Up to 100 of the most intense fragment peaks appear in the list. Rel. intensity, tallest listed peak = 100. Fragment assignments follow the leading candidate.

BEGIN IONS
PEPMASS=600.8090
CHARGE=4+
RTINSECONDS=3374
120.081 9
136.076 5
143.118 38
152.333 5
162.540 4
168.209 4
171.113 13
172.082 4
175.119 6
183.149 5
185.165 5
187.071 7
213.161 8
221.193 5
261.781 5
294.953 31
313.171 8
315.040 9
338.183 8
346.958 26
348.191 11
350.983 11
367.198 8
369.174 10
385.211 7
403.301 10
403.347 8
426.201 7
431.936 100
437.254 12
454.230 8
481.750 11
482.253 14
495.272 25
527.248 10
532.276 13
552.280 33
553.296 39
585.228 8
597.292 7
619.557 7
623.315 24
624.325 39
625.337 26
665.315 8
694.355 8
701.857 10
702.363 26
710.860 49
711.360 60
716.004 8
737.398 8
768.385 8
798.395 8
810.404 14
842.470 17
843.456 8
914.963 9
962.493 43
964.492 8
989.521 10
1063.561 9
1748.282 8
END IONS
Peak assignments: y1 175.12 | y2 338.18 | y3 437.25 | y4 552.28 | y5 623.32 | y8 962.49 | y8(2+) 481.75 | y9(2+) 532.28 | y12(2+) 710.86 | y13(2+) 768.39 | b2 171.11 | y12-H2O(2+) 701.86 | a2 143.12 | internal-PSVT 385.21 | internal-PAAAD 426.20 | internal-PSVTPA 553.30 | imm. Y 136.08 | y12(2+) iso1 711.36
Candidate: GLPSVTPAAADPLM(ox)TPELADVYR, fairly confident, 90%
Molecular formula: C106H170N26O35S
Mass error: +1.1 ppm
Share of listed intensity explained: 40%
Bond coverage: 10 of 22
Protein: Ameloblastin (AMBN, Q9NP70)
Taxon: Homo sapiens
Residues the ladder does not order: G1-L2, P3-A10, P12-M14, P16-L18

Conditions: The sample was taken from Homo sapiens. The proteins were cleaved with trypsin. Fragmentation used: HCD.